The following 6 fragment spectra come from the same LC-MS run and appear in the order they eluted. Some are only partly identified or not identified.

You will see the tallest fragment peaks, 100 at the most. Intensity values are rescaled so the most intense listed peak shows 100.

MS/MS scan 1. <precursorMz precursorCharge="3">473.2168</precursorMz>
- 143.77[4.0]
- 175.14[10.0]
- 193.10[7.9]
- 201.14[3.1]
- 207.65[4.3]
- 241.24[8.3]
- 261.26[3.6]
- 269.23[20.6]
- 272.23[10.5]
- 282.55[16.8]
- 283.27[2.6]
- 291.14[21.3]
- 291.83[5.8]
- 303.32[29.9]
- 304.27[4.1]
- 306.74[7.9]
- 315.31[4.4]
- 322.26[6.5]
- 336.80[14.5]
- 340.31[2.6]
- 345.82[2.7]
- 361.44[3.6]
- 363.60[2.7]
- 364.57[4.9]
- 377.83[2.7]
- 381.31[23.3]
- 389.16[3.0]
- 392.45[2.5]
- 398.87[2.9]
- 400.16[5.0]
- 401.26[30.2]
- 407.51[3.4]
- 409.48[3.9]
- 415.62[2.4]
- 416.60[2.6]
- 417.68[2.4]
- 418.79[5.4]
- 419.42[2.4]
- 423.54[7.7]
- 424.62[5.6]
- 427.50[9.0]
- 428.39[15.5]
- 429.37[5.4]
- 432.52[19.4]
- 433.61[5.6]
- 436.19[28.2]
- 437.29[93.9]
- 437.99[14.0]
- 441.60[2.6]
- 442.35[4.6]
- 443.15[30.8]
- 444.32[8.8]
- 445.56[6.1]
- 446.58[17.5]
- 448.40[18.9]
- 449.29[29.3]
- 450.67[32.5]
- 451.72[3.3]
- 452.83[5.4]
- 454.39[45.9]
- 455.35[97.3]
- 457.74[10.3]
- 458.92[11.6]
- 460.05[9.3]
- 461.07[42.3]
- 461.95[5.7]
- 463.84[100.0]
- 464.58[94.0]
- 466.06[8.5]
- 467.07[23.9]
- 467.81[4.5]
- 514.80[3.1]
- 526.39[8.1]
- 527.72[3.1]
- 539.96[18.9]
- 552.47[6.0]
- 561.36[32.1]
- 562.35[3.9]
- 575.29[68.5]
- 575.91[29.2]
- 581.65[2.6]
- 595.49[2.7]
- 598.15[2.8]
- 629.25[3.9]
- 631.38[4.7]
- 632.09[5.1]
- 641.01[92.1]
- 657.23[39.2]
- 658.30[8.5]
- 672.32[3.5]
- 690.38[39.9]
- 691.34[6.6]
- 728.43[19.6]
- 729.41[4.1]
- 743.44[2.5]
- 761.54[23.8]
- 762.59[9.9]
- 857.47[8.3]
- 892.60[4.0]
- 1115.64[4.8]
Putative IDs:
  HMAWMAEEEKR [secure, 99%]
Interpreted peaks:
y1: 175.14
a2: 241.24
b2: 269.23
y2: 303.32
b3-H2O: 322.26
y5-H2O++: 336.80
b3: 340.31
y5++: 345.82
y6++: 381.31
y3: 432.52
y3 M+1: 433.61
y7-H2O++: 437.99
b4: 526.39
y8++: 539.96
y4: 561.36
y4 M+1: 562.35
y9++: 575.29
y10++: 641.01
b5: 657.23
b5 M+1: 658.30
y5: 690.38
y5 M+1: 691.34
b6: 728.43
b6 M+1: 729.41
y6: 761.54
y6 M+1: 762.59
b7: 857.47
y7: 892.60
b9: 1115.64

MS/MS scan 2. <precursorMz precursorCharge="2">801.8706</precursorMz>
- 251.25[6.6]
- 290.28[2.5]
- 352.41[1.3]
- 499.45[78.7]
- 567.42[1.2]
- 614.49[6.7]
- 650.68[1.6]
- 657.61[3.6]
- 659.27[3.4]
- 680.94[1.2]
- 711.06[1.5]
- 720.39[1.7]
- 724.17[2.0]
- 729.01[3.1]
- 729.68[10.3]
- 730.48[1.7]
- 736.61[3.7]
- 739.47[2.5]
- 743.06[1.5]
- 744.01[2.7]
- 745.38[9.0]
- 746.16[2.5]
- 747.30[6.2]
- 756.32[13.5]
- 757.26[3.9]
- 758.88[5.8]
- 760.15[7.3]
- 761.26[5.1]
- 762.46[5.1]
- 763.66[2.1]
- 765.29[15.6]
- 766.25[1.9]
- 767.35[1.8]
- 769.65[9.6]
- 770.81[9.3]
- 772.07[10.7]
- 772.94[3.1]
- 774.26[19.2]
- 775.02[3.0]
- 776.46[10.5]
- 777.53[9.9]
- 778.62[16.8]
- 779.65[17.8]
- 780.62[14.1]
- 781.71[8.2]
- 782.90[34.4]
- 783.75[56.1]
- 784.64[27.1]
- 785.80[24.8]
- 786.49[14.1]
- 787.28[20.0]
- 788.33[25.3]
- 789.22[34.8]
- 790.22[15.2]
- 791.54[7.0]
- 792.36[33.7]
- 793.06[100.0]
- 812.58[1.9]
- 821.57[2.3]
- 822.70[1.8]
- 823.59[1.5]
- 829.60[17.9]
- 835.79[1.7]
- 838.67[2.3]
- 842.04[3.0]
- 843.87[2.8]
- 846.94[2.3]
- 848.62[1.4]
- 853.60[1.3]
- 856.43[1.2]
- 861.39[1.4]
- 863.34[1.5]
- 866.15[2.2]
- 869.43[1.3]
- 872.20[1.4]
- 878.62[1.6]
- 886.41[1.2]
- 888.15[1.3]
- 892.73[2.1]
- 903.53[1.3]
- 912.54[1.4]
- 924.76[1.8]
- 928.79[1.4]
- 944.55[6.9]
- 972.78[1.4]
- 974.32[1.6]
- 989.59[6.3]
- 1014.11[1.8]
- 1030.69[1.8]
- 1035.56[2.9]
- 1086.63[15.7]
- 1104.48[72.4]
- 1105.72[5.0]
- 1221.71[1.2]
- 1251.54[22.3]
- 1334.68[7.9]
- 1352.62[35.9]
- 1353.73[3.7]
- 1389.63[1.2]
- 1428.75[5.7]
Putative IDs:
  LHTFC[Carbamidomethyl]DSQDPNLR [secure, 99%]
Interpreted peaks:
b2: 251.25
y4 or b4: 499.45
y5: 614.49
b5: 659.27
y12++: 745.38
b6-H2O: 756.32
b6-H2O M+1: 757.26
b6: 774.26
prec-H2O++: 793.06
y7: 829.60
y8: 944.55
b8: 989.59
b9-H2O or y9-H2O: 1086.63
y9: 1104.48
y10: 1251.54
y11-H2O: 1334.68
y11: 1352.62
y11 M+1: 1353.73
b12: 1428.75

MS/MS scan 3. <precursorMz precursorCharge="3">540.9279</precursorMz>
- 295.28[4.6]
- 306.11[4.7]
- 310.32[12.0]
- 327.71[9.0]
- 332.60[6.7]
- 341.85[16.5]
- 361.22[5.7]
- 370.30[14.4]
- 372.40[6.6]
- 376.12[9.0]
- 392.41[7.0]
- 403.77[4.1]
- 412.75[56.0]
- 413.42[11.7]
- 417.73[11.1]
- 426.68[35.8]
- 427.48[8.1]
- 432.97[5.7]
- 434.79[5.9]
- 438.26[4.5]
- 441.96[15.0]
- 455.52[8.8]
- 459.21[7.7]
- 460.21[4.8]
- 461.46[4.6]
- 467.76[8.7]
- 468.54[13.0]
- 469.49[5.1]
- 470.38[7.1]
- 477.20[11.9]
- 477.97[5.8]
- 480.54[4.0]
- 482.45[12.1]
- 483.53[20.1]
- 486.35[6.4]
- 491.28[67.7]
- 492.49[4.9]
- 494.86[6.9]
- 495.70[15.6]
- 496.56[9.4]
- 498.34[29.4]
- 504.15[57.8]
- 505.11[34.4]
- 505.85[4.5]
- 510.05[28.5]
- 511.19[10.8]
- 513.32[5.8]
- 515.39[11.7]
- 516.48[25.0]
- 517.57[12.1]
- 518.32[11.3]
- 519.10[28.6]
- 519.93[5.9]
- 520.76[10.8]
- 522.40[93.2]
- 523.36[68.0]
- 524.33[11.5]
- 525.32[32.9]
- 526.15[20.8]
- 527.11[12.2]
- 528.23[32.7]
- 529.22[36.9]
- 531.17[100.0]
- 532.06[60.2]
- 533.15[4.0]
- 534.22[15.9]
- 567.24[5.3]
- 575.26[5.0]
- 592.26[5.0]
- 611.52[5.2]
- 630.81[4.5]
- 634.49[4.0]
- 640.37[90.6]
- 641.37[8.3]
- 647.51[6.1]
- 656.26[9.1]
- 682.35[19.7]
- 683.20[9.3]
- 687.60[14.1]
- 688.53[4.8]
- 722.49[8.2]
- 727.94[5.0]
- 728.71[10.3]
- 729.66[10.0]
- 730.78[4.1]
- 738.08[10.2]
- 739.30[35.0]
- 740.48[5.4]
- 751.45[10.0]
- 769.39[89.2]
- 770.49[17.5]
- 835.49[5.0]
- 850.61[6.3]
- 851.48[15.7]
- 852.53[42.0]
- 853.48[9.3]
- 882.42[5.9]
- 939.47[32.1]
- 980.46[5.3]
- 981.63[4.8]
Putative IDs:
  C[Carbamidomethyl]SIHLAGLEDSQYK [secure, 99%]
Interpreted peaks:
y2: 310.32
b6++: 341.85
b3: 361.22
b7++: 370.30
b8-H2O++: 417.73
b8++: 426.68
y3: 438.26
y7++: 441.96
b9-H2O++: 482.45
b9++: 491.28
b4: 498.34
y9++: 505.85
y4: 525.32
y11++: 630.81
y5: 640.37
y5 M+1: 641.37
b12++: 656.26
b6: 682.35
b6 M+1: 683.20
y12++: 687.60
b13++: 738.08
b7: 739.30
b7 M+1: 740.48
y6: 769.39
y6 M+1: 770.49
b8: 852.53
b8 M+1: 853.48
y7: 882.42
y8: 939.47

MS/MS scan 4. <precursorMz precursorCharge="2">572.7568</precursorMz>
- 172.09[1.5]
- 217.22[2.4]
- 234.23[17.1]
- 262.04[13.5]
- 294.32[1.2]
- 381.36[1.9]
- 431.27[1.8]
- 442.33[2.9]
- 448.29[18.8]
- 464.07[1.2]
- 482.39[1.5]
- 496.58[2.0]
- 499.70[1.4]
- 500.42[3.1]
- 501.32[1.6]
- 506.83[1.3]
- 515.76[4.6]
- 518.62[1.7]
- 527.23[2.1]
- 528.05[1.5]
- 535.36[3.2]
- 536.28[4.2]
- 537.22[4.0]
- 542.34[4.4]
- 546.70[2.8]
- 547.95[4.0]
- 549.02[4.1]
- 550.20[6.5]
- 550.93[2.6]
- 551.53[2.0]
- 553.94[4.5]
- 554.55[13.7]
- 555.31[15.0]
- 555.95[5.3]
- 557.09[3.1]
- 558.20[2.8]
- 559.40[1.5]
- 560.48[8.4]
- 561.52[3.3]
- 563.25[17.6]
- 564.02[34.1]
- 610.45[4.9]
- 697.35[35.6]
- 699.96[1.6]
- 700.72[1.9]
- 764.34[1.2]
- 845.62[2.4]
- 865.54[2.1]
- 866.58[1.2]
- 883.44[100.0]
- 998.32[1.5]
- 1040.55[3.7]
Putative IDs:
  NFWSNDSFK [secure, 99%]
Interpreted peaks:
a2: 234.23
b2: 262.04
y7++: 442.33
b3: 448.29
y8++: 515.76
b4: 535.36
prec-H2O++: 564.02
y5: 610.45
y6: 697.35
y7-H2O: 865.54
y7-H2O M+1: 866.58
y7: 883.44

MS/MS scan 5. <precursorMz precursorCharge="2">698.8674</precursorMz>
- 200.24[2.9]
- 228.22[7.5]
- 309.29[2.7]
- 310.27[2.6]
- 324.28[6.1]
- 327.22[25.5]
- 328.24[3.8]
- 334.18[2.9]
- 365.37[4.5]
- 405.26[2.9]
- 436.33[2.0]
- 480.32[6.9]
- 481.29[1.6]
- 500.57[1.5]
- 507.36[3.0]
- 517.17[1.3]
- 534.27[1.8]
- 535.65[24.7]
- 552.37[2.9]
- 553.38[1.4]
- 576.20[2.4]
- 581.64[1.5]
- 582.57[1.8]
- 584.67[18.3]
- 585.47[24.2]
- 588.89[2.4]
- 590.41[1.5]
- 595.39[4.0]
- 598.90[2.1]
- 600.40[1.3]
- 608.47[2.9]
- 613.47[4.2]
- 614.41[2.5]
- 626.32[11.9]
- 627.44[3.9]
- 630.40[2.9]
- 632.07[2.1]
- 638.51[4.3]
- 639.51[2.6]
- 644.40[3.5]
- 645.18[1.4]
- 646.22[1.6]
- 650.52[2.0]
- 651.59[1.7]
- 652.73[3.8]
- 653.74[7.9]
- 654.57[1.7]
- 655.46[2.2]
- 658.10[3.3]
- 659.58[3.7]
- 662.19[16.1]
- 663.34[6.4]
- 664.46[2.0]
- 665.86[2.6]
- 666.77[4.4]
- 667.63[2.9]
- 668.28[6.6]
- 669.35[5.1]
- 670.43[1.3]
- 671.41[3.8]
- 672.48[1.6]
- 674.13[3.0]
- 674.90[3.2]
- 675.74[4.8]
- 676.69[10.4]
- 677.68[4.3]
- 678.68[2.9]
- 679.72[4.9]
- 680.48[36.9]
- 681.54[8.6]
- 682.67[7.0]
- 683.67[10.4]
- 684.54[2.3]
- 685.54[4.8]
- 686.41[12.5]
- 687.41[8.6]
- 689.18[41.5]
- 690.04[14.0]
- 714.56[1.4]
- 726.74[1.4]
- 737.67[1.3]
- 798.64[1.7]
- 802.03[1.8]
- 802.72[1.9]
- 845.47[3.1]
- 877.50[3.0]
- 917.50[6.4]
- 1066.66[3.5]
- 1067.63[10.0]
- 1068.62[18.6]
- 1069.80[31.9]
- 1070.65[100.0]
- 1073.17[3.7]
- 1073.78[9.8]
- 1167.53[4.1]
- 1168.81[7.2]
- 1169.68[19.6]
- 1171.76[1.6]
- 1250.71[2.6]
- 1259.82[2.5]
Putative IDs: unknown

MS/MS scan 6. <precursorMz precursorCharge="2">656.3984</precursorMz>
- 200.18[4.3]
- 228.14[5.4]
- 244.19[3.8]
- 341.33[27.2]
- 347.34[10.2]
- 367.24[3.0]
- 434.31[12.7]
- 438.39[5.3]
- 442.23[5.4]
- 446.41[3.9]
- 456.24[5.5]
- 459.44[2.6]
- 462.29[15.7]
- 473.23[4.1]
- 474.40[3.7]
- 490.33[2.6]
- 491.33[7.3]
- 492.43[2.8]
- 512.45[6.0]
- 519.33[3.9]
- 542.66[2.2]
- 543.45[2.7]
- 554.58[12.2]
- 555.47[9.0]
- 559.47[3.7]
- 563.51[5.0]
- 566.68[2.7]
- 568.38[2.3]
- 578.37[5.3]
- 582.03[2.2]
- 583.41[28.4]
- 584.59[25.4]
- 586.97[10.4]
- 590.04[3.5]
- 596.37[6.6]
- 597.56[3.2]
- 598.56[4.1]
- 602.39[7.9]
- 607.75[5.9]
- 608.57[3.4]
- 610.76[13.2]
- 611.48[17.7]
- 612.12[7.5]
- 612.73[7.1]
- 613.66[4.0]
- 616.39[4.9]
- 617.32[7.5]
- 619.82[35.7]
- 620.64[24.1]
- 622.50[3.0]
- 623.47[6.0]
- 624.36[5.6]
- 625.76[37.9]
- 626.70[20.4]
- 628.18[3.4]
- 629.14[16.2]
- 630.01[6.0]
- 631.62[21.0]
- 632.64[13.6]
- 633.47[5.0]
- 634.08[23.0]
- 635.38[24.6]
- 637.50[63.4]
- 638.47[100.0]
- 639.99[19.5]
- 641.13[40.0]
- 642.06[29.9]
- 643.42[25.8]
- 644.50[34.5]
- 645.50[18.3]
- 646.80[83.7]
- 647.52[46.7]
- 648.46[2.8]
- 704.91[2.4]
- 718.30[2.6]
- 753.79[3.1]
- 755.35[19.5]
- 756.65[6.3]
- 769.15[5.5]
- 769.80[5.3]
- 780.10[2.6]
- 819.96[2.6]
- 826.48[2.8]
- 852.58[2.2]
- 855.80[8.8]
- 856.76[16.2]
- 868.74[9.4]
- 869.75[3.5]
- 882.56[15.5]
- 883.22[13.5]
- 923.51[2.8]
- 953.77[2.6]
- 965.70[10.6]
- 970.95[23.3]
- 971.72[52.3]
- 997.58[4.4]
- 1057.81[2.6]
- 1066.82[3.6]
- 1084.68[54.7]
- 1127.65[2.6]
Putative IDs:
  NLIDSPILVSLK [secure, 98%]
Interpreted peaks:
a2: 200.18
b2: 228.14
b3: 341.33
y3: 347.34
b4-H2O: 438.39
y4: 446.41
b4: 456.24
b5: 543.45
y5: 559.47
b6-H2O: 622.50
prec-H2O++: 647.52
y8: 856.76
b9: 965.70
y9: 971.72
y10: 1084.68

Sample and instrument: Organism: Saccharomyces cerevisiae. Alpha-factor G1 arrest, one synchronized cycle with stable isotope amino acid pulse labelling of new proteins, separation of mother and daughter cells, protein fractionation into up to 24 fractions, LC-MS/MS on LTQ Orbitrap. Sample details: material: mother cells; treatment: alpha-factor synchronization; time: one cell cycle after G1 release; fraction: fraction 8. Enzyme: trypsin. The mass spectrometer was LTQ Orbitrap. MS2 resolution: low (0.5 m/z tolerance).